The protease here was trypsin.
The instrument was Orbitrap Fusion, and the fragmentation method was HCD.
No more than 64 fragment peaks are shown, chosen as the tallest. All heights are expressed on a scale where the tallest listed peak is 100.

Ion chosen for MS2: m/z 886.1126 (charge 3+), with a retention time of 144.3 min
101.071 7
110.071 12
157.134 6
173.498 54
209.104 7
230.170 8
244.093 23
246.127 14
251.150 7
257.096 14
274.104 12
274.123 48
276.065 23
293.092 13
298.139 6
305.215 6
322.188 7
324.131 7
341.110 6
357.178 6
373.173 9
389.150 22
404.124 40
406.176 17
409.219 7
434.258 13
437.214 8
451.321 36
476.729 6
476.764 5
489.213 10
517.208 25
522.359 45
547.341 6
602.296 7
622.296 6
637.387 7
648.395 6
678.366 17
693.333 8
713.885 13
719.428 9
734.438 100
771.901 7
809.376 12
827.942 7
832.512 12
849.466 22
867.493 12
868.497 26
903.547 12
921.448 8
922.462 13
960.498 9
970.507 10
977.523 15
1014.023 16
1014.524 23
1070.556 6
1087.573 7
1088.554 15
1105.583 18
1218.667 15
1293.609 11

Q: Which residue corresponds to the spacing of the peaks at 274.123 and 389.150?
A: Gap of 115.027 observed, consistent with residue mass 115.027 for aspartate (D).

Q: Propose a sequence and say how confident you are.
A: IC(+57.02)DQISDAVLDAHLQQDPDAK(+304.21) (99%)

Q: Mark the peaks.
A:
- 734.44: y4+
- 274.12: b2+
- 522.36: y2+
- 404.12: int(C(+57.02)DQ)
- 451.32: y1+
- 517.21: b4+
- 244.09: int(DQ)
- 276.07: int(C(+57.02)D)
- 1014.52: y16++ M+1
- 849.47: y5+
- 389.15: b3+
- 1105.58: y7+
- 678.37: y9++
- 1014.02: y16++
- 1088.55: y7-NH3+
- 1218.67: y8+
- 977.52: y6+
- 246.13: a2+
- 713.89: y10++
- 274.10: int(SDA)
- 110.07: Imm-H
- 489.21: a4+
- 970.51: y15++
- 960.50: y6-NH3+
- 373.17: int(SDAV)
- 437.21: int(LDAH)
- 637.39: y3+
- 209.10: int(AH)
- 101.07: Imm-Q
- 827.94: y12++
- 1087.57: y7-H2O+
- 322.19: int(AHL)
- 251.15: int(HL)
- 324.13: int(DAH)
- 305.22: whole tag
- 357.18: int(DQI)

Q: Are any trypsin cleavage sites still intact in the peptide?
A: No, none.

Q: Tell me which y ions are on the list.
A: y1, y2, y3, y4, y5, y6, y7, y8, y9, y10, y12, y15 and y16.

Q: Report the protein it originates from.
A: S-adenosylmethionine synthase isoform type-2 (Mat2a, Q3THS6), residues 33 to 53.